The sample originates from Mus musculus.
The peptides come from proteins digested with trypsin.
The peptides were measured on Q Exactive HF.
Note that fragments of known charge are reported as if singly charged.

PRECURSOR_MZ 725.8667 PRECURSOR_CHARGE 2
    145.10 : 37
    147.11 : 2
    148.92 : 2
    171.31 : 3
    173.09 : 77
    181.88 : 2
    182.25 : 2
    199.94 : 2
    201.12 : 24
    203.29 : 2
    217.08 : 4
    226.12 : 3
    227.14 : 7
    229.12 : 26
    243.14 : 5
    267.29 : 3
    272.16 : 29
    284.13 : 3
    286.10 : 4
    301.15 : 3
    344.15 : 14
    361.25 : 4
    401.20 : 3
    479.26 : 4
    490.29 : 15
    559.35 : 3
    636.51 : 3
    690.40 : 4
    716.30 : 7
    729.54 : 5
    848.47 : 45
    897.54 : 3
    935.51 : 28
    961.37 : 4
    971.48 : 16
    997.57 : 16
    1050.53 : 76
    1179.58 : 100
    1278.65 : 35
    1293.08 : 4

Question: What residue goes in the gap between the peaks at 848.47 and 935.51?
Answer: The spacing comes out at 87.04. That corresponds to serine (S), residue mass 87.03.

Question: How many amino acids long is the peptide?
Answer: Number of residues: 14.

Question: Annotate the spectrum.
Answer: 147.11 = y(1), 361.25 = y(3), 490.29 = y(4), 690.40 = y(6), 848.47 = y(8), 935.51 = y(9), 1050.53 = y(10), 1179.58 = y(11), 1278.65 = y(12), 173.09 = b(2), 272.16 = b(3), 401.20 = b(4), 145.10 = a(2), 201.12 = internal TV, 229.12 = internal VE, 344.15 = internal VED

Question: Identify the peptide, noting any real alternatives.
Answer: TAVEDSGTTVETIK
Estimated confidence: 99%

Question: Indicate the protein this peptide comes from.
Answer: E3 ubiquitin-protein ligase BRE1A (Rnf20, Q5DTM8), residues 23 to 36.